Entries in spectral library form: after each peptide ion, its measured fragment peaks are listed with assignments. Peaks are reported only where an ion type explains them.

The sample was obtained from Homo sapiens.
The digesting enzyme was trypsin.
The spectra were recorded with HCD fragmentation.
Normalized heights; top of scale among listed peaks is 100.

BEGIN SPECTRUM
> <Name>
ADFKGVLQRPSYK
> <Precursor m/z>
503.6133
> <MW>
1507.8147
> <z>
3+
No.	ProductMz	RelativeIntensity %	annotation
1	120.081	42	F immonium
2	129.102	74	y1-18
3	130.086	15	y1-17
4	136.076	13	Y immonium
5	147.113	18	y1
6	159.077	10	a2
7	187.072	14	b2
8	392.568	5	y10^3+
9	398.240	26	int(GVLQ)
10	441.591	75	y11^3+
11	446.256	14	y7^2+
12	479.934	21	y12^3+
13	494.261	9	y4
14	497.610	9	precursor-18^3+
15	497.943	9	precursor-18^3+ 13C
16	524.301	100	y9^2+
17	579.837	6	y10-17^2+
18	588.349	48	y10^2+
19	600.331	7	b11^2+
20	650.365	5	y5
21	661.883	27	y11^2+
22	681.862	7	b12^2+
23	719.396	8	y12^2+
24	778.421	8	y6
25	891.505	7	y7
26	1047.595	9	y9
END SPECTRUM
Reliability: 99%

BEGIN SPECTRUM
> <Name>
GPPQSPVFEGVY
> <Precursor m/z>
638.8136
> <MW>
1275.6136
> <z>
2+
No.	ProductMz	RelativeIntensity %	annotation
1	120.081	17	F immonium
2	127.087	9	a2
3	129.102	16	int(GV-28)
4	136.076	33	Y immonium
5	155.082	9	b2
6	157.097	6	int(GV)
7	182.081	100	y1
8	187.071	8	int(EG)
9	277.118	11	int(FE)
10	281.148	8	y2
11	323.172	10	int(PPQ)
12	334.139	13	int(FEG)
13	380.192	16	b4
14	410.203	11	int(PPQS)
15	433.207	7	int(VFEG)
16	449.213	9	b5-18
17	467.224	22	b5
18	473.239	8	int(PVFE)
19	530.260	8	int(PVFEG)
20	629.328	7	int(PVFEGV)
21	663.345	19	b7
22	810.411	19	b8
23	939.455	12	b9
24	978.469	12	b10-18
25	979.455	7	b10-17
26	996.477	46	b10
27	1077.536	9	b11-18
28	1095.545	16	b11
END SPECTRUM
Reliability: 99%